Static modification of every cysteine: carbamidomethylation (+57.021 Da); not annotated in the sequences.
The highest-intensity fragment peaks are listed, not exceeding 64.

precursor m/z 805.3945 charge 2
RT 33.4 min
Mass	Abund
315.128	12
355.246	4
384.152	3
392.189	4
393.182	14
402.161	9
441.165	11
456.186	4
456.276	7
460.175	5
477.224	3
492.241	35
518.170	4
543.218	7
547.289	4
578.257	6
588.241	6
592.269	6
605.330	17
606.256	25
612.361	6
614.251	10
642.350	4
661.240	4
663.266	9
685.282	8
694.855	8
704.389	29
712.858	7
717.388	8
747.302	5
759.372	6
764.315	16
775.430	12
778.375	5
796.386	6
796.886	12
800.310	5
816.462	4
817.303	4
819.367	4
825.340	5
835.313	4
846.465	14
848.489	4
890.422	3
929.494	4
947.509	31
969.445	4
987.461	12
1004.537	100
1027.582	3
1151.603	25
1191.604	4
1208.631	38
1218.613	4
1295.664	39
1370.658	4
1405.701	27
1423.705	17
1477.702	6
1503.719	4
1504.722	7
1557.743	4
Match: DAQSGFGTAAVIVMDK
Confidence: firm, 99%
Explained intensity: 75%
Backbone bonds with an ion: 12 of 15
From protein: NADH dehydrogenase [ubiquinone] flavoprotein 1, mitochondrial (PDIGIT_LOCUS3753, A0A9W4XJF3)
Location: 367-382
Species: Periconia digitata
Order taken from the database: D1-A2, M14-K16
What each peak is: 315.128 is b3, 384.152 is b4-H2O, 393.182 is y3, 402.161 is b4, 441.165 is b5-H2O, 492.241 is y4, 588.241 is b6-H2O, 605.330 is y5, 606.256 is b6, 663.266 is b7, 704.389 is y6, 747.302 is b8-NH3, 764.315 is b8, 775.430 is y7, 796.386 is p-H2O^2+, 796.886 is p-NH3^2+, 846.465 is y8, 929.494 is y9-H2O, 947.509 is y9, 987.461 is b11-H2O, 1004.537 is y10, 1151.603 is y11, 1191.604 is y12-NH3, 1208.631 is y12, 1295.664 is y13, 1405.701 is y14-H2O, 1423.705 is y14, 1477.702 is y15-NH3

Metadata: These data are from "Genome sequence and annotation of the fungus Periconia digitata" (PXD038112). Sample organism: Periconia digitata. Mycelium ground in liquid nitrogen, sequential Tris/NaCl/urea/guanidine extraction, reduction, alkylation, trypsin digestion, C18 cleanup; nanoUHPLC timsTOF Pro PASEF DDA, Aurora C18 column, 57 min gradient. Recorded for this sample: strain: Y3 (CNCM I-4278); material: mycelium. Proteins were digested with trypsin. Run on timsTOF Pro.